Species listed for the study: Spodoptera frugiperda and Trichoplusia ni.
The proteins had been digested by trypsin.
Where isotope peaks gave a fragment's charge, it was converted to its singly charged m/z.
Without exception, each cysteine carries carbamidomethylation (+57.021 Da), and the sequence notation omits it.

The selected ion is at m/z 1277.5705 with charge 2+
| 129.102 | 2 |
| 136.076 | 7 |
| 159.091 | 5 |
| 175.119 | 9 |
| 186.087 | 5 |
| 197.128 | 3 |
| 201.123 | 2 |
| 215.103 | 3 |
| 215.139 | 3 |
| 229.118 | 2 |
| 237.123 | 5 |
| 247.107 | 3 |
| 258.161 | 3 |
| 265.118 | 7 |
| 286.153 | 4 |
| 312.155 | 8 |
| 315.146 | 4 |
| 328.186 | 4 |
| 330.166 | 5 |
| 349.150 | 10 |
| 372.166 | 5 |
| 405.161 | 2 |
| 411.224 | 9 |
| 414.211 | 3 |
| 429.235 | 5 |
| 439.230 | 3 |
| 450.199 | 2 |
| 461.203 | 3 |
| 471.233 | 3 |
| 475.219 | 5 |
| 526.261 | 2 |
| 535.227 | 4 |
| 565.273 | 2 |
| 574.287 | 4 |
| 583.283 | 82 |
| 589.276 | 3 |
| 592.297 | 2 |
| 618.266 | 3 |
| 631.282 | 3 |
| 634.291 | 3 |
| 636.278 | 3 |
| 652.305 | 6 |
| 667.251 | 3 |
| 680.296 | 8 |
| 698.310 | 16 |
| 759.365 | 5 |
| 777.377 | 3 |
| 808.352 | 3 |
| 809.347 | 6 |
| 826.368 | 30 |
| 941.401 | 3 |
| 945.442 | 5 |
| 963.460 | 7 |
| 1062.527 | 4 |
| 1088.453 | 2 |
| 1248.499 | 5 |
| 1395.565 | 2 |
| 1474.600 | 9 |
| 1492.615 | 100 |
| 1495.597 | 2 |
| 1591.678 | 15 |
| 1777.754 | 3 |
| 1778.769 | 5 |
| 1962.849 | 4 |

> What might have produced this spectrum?
VDLTYGQWVPFCFDQN[Deamidated]GSYTR - near certain, 99%

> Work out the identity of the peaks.
175.119	y(1)
439.230	y(3)
526.261	y(4)
583.283	y(5)
698.310	y(6)
826.368	y(7)
941.401	y(8)
1088.453	y(9)
1248.499	y(10)
1395.565	y(11)
1492.615	y(12)
1591.678	y(13)
1777.754	y(14)
1962.849	y(16)
215.103	b(2)
328.186	b(3)
429.235	b(4)
592.297	b(5)
777.377	b(7)
963.460	b(8)
1062.527	b(9)
565.273	y(5)-H2O
680.296	y(6)-H2O
808.352	y(7)-H2O
809.347	y(7)-NH3
1474.600	y(12)-H2O
411.224	b(4)-H2O
574.287	b(5)-H2O
759.365	b(7)-H2O
945.442	b(8)-H2O
186.087	int(GQ)
197.128	int(VP)
201.123	int(DL-CO)
215.139	int(LT)
229.118	int(DL)
237.123	int(TY-CO)
247.107	int(TY-H2O)
258.161	int(WV-CO)
265.118	int(TY)
286.153	int(WV)
312.155	int(DLT-H2O)
315.146	int(QW)
330.166	int(DLT)
349.150	int(YGQ)
372.166	int(GQW)
405.161	int(PFC)
414.211	int(QWV)
450.199	int(TYGQ)
471.233	int(GQWV)
535.227	int(YGQW)
667.251	int(PFCFD)
136.076	immonium Y
159.091	immonium W
1778.769	y(14) M+1

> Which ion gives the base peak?
The m/z 1492.615 peak is y(12), meaning the last 12 residues (PFCFDQNGSYTR), charge 1+.

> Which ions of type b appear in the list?
b2, b3, b4, b5, b7, b8 and b9.

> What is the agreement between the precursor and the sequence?
The calculated m/z is 1277.5708, so the error is -0.2 ppm.

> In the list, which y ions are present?
y1, y3, y4, y5, y6, y7, y8, y9, y10, y11, y12, y13, y14 and y16.